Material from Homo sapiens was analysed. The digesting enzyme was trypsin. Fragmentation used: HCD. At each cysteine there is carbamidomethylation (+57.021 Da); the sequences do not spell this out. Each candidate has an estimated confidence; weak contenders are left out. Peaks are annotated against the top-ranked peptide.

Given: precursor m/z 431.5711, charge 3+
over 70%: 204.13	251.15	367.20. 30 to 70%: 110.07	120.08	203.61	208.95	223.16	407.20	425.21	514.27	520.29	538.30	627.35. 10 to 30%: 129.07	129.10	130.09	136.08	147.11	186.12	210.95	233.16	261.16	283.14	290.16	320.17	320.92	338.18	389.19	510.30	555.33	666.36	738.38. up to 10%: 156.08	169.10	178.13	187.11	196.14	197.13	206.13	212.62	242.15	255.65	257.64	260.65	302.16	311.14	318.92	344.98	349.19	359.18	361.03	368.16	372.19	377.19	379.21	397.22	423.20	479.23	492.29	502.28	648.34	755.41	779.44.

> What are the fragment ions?
147.11 y1; 204.13 y2; 367.20 y3; 514.27 y4; 257.64 y4^2; 627.35 y5; 755.41 y6; 251.15 b2; 338.18 b3; 425.21 b4; 538.30 b5; 666.36 b6; 779.44 b7; 129.10 y1-H2O; 130.09 y1-NH3; 186.12 y2-H2O; 187.11 y2-NH3; 349.19 y3-H2O; 738.38 y6-NH3; 320.17 b3-H2O; 407.20 b4-H2O; 520.29 b5-H2O; 260.65 b5-H2O^2; 648.34 b6-H2O; 223.16 a2; 510.30 a5; 233.16 int. LF-CO; 242.15 int. LQ; 261.16 int. LF; 283.14 int. FY-CO; 311.14 int. FY; 368.16 int. FYG; 110.07 immonium H; 120.08 immonium F; 136.08 immonium Y

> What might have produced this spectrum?
#1 HLSSLQLFYGK [confident]

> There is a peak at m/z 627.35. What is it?
The ion at m/z 627.35 is y5, corresponding to the last 5 residues (LFYGK), charge 1+.

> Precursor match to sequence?
The theoretical value, m/z 431.5714, yields a relative error of -0.8 ppm.

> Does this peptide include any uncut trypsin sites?
No missed cleavages.